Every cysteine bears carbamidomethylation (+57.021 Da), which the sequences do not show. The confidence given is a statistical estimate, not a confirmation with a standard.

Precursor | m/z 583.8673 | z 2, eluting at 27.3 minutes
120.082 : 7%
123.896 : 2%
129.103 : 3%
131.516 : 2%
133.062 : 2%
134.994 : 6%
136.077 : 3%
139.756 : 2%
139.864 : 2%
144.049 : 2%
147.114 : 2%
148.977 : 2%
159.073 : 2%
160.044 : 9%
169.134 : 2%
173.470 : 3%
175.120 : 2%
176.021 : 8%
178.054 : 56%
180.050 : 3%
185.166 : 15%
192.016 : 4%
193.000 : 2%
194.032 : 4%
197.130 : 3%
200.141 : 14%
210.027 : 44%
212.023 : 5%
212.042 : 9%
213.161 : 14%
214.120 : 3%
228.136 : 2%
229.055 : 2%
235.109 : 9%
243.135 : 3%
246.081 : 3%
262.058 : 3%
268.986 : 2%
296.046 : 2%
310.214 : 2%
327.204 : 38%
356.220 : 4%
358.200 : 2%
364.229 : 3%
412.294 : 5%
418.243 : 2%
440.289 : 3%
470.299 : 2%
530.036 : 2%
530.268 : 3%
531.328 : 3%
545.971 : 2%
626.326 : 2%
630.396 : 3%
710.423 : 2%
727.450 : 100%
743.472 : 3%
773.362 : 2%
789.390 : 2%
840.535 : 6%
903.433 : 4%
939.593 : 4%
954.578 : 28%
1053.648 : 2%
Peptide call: IVNIPVLSVGR
Posterior probability: 99%
Calculated monoisotopic mass: 1165.7183 Da
Precursor mass error: +1.5 ppm
Bonds covered: 8 of 10
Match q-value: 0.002
Neutral mass: 1165.720 Da
Annotated peaks:
169.134 → int PV-CO
175.120 → y1
185.166 → a2
197.130 → int PV
200.141 → int NI-CO
213.161 → b2
214.120 → int VN
228.136 → int NI
310.214 → int IPV
327.204 → b3
364.229 → y7++
412.294 → a4
418.243 → y4
440.289 → b4
531.328 → y5
630.396 → y6
710.423 → y7-NH3
727.450 → y7
840.535 → y8
954.578 → y9
1053.648 → y10

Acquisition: The sample was prepared from Candidatus Kuenenia stuttgartensis. Experimental condition: run type: fraction series; strain: CSTR1; material: cell extract; extract: size exclusion fraction F17 (0.5 mL); fraction: F17. Digest: trypsin. Fragmentation by HCD; spectra measured on Orbitrap Fusion.